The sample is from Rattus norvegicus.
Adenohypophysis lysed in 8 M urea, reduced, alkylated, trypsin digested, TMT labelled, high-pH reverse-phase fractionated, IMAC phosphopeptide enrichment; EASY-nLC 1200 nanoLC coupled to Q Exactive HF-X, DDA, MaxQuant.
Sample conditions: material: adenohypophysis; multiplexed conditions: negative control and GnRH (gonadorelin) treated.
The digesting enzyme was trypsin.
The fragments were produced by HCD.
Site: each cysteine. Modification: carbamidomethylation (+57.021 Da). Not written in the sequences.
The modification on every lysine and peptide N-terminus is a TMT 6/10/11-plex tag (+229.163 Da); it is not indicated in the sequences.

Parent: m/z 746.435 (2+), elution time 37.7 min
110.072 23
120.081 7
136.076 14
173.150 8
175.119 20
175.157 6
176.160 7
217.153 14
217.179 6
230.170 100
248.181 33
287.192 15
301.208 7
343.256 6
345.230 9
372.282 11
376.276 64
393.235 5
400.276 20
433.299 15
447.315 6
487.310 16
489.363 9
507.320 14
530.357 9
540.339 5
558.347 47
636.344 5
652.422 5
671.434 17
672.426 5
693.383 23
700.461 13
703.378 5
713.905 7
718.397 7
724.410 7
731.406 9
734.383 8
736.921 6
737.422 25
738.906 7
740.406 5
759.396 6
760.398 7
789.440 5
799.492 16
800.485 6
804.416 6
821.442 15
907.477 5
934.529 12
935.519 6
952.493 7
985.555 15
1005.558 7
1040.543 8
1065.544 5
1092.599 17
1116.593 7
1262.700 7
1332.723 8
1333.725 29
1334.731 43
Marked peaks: 376.276 is y1; 507.320 is y2; 693.383 is y4; 821.442 is y5; 934.529 is y6; 1005.558 is y7; 1092.599 is y8; 287.192 is b1; 400.276 is b2; 487.310 is b3; 558.347 is b4; 671.434 is b5; 799.492 is b6; 985.555 is b8; 1116.593 is b9; 804.416 is y5-NH3; 540.339 is b4-H2O; 372.282 is a2; 737.422 is prec-H2O++; 230.170 is intact tag
First choice: GISALQGEMK
Probability: 99%
Modified residues: only the fixed ones
Calculated monoisotopic mass: 1490.8532 Da
Explained intensity: 51%
Bonds covered: 8 of 9
Protein: Conserved oligomeric Golgi complex subunit 1 (Cog1, A0A8I6AFV4)
Organism: Rattus norvegicus
Precursor neutral mass: 1490.855 Da